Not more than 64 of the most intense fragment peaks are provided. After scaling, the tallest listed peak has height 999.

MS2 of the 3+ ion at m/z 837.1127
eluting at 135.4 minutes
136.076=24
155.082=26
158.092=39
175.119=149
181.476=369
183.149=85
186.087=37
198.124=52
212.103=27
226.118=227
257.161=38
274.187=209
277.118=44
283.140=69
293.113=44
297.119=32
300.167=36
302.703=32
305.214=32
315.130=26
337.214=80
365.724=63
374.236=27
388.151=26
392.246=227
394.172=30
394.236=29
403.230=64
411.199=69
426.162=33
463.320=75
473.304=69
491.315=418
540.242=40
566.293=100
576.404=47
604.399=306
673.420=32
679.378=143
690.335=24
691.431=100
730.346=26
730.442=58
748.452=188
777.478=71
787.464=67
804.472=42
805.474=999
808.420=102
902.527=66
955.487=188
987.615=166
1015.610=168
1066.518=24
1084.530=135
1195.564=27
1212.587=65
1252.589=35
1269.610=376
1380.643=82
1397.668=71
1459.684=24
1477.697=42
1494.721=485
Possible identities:
#1 [TMTpro]-SVLSGGPLPQGQEFELYEVR (confidence 0.99)
PTMs: a TMTpro tag on the N-terminus; Chemical formula: C107[13C]7H178N26[15N]2O35; Calculated mass: 2508.3185 Da; Precursor mass error: -0.9 ppm; Intensity explained: 87%; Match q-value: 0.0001; Taxon: Mus musculus; Precursor neutral mass: 2508.316 Da
Peaks accounted for:
136.076=24 imm. Y
155.082=26 internal-GP
158.092=39 y1-17
175.119=149 y1
181.476=369 unknown
183.149=85 unknown
186.087=37 internal-QG
198.124=52 internal-PQ-28
212.103=27 internal-GGP
226.118=227 internal-PQ
257.161=38 y2-17
274.187=209 y2
277.118=44 internal-EF
283.140=69 internal-PQG
293.113=44 internal-YE
297.119=32 internal-GQE-18
300.167=36 unknown
302.703=32 unknown
305.214=32 intact tag
315.130=26 internal-GQE
337.214=80 unknown
365.724=63 unknown
374.236=27 unknown
388.151=26 unknown
392.246=227 b1
394.172=30 unknown
394.236=29 unknown
403.230=64 y3
411.199=69 internal-PQGQ
426.162=33 unknown
463.320=75 a2
473.304=69 b2-18
491.315=418 b2
540.242=40 internal-PQGQE
566.293=100 y4
576.404=47 a3
604.399=306 b3
673.420=32 b4-18
679.378=143 y5
690.335=24 y11-18^2
691.431=100 b4
730.346=26 unknown
730.442=58 b5-18
748.452=188 b5
777.478=71 a6
787.464=67 b6-18
804.472=42 unknown
805.474=999 b6
808.420=102 y6
902.527=66 b7
955.487=188 y7
987.615=166 a8
1015.610=168 b8
1066.518=24 y8-18
1084.530=135 y8
1195.564=27 y9-17
1212.587=65 y9
1252.589=35 y10-17
1269.610=376 y10
1380.643=82 y11-17
1397.668=71 y11
1459.684=24 unknown
1477.697=42 y12-17
1494.721=485 y12

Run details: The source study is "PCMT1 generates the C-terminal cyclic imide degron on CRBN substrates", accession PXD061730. Species in the dataset: Homo sapiens and Mus musculus. Conditions of this sample: run type: fraction series; material: hippocampus; tmt channels: wild type and Crbn knockout mice (4 each); fraction: 7. Proteins were cut into peptides with trypsin. Instrument and fragmentation method: Orbitrap Eclipse, HCD.